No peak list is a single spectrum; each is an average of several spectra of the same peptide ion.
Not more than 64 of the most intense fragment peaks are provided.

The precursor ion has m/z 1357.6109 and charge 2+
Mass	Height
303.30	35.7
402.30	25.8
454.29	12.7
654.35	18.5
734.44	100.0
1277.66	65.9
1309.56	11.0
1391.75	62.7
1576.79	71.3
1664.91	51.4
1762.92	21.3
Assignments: 734.44 y6+, 1576.79 y14+, 1277.66 y11+, 1391.75 y12+, 303.30 y2+, 402.30 y3+, 1762.92 y16+
Putative peptide: IGM[Oxidation]GGGAASSM[Oxidation]VSGQNDAELDFNAVQR (0.90)
PTMs: oxidation on M3 and oxidation on M11; Theoretical neutral mass: 2713.2072 Da; Share of listed intensity explained: 80%; Cleavages seen: 7 of 26; Stretches of unproven order: I1-M11, V12-S13, G14-Q15, D17-D21, F22-A24, Q26-R27

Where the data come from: Biological source: Zea mays. Precursor fragmentation: HCD. Expect fragment mass errors of up to 0.5 m/z.